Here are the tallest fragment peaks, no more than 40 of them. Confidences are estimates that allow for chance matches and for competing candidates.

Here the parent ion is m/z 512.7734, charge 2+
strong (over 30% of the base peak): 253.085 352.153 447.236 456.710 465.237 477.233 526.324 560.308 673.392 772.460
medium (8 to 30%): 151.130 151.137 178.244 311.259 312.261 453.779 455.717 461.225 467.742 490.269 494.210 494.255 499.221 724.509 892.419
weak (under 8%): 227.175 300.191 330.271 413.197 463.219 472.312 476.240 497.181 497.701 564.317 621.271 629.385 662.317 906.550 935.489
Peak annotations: 253.085 is y2, 352.153 is y3, 499.221 is y4, 227.175 is b2, 526.324 is b5, 673.392 is b6, 772.460 is b7
Candidate sequences:
1. ILADIFVSM[Oxidation]: 0.99
Modified residues: oxidation on M9
Elemental formula: C47H77N9O14S
Theoretical neutral mass: 1023.5311 Da
Mass error: +1.1 ppm
Intensity explained: 39%
Backbone bonds with an ion: 4 of 8
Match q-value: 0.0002
Protein: Alpha-protein kinase 1 (ALPK1, Q96QP1)
Protein positions: 241-249
Protein's organism: Homo sapiens
Neutral mass: 1023.532 Da

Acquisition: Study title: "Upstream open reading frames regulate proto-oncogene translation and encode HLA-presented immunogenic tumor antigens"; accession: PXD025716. Sample source (organism): Homo sapiens. Sample details: material: CD34-enriched hematopoietic progenitor cells from mobilized blood; clinical group: benign (no hematological malignancy); extract: HLA class I peptides (W6/32 immunoaffinity); method: nano-LC-MS/MS, Orbitrap Fusion Lumos, CID, positive. Note that the peptides were measured with no protease digestion. Fragmentation used: CID.